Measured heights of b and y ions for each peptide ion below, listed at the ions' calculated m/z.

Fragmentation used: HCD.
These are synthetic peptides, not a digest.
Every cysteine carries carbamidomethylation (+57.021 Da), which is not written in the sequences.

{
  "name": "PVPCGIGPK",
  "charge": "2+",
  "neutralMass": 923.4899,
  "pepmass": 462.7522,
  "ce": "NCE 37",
  "peakList": [[147.113,11,"y1"],[197.128,26,"b2"],[244.166,13,"y2"],[301.187,41,"y3"],[364.692,34,"y7++"],[414.271,8,"y4"],[471.293,23,"y5"],[631.323,33,"y6"],[728.376,100,"y7"],[827.444,5,"y8"]]
}

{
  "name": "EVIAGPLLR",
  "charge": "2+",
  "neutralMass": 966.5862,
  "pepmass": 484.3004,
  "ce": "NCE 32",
  "peakList": [[175.119,9,"y1"],[229.118,37,"b2"],[249.674,9,"y4++"],[278.184,3,"y5++"],[288.203,3,"y2"],[313.703,1,"y6++"],[342.202,5,"b3"],[370.245,1,"y7++"],[401.287,2,"y3"],[413.239,1,"b4"],[470.261,1,"b5"],[498.340,21,"y4"],[555.361,80,"y5"],[626.398,100,"y6"],[739.482,49,"y7"],[838.551,1,"y8"]]
}

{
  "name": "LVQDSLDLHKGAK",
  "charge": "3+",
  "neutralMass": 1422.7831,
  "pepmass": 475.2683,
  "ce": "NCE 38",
  "peakList": [[147.113,86,"y1"],[213.160,47,"b2"],[218.150,19,"y2"],[270.666,13,"y5++"],[275.171,100,"y3"],[327.208,21,"y6++"],[384.722,38,"y7++"],[403.266,88,"y4"],[441.264,25,"y8++"],[484.780,36,"y9++"],[540.325,100,"y5"],[542.293,36,"y10++"],[606.323,13,"y11++"],[653.409,72,"y6"],[768.436,99,"y7"],[968.552,51,"y9"],[1083.579,37,"y10"]]
}

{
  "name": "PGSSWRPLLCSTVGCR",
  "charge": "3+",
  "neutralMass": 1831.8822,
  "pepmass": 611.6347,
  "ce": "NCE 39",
  "peakList": [[155.081,30,"b2"],[175.119,100,"y1"],[242.114,10,"b3"],[246.123,7,"y4++"],[392.171,9,"y3"],[441.235,7,"b8++"],[491.239,11,"y4"],[592.287,9,"y5"],[659.840,6,"y11++"],[671.326,6,"b6"],[679.319,17,"y6"],[752.879,8,"y12++"],[796.395,13,"y13++"],[839.350,11,"y7"],[839.911,17,"y14++"],[868.422,67,"y15++"],[881.463,5,"b8"],[952.434,10,"y8"],[1162.571,22,"y10"]]
}

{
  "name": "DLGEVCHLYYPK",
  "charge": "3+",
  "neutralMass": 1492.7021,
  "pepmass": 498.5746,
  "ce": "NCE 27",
  "peakList": [[147.113,1,"y1"],[229.118,11,"b2"],[244.166,13,"y2"],[286.140,3,"b3"],[407.229,4,"y3"],[410.721,1,"y6++"],[415.182,1,"b4"],[490.737,6,"y7++"],[540.271,11,"y8++"],[570.292,3,"y4"],[604.792,4,"y9++"],[633.303,100,"y10++"],[683.376,3,"y5"],[689.845,1,"y11++"],[820.435,3,"y6"],[980.466,3,"y7"],[1079.534,1,"y8"]]
}

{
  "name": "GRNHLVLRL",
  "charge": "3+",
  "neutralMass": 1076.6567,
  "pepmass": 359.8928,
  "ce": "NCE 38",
  "peakList": [[132.102,2,"y1"],[214.130,34,"b2"],[233.119,10,"b4++"],[288.203,56,"y2"],[289.662,4,"b5++"],[328.173,43,"b3"],[339.196,1,"b6++"],[401.287,36,"y3"],[465.232,88,"b4"],[500.355,100,"y4"],[578.316,3,"b5"],[613.440,19,"y5"]]
}

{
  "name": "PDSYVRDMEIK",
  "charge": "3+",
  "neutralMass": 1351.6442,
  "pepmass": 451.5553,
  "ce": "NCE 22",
  "peakList": [[147.113,19,"y1"],[213.087,16,"b2"],[260.197,44,"y2"],[300.119,2,"b3"],[417.193,7,"b7++"],[482.713,3,"b8++"],[520.280,2,"y4"],[527.273,5,"y8++"],[547.235,58,"b9++"],[570.790,40,"y9++"],[603.777,6,"b10++"],[628.303,100,"y10++"],[1093.462,6,"b9"]]
}

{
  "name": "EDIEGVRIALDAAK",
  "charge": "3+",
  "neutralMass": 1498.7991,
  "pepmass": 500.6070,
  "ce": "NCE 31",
  "peakList": [[147.113,23,"y1"],[218.150,8,"y2"],[245.077,8,"b2"],[289.187,14,"y3"],[358.161,1,"b3"],[404.214,4,"y4"],[429.264,10,"y8++"],[478.798,7,"y9++"],[507.309,100,"y10++"],[517.298,5,"y5"],[571.830,90,"y11++"],[588.335,6,"y6"],[628.372,27,"y12++"],[685.886,11,"y13++"],[701.419,4,"y7"]]
}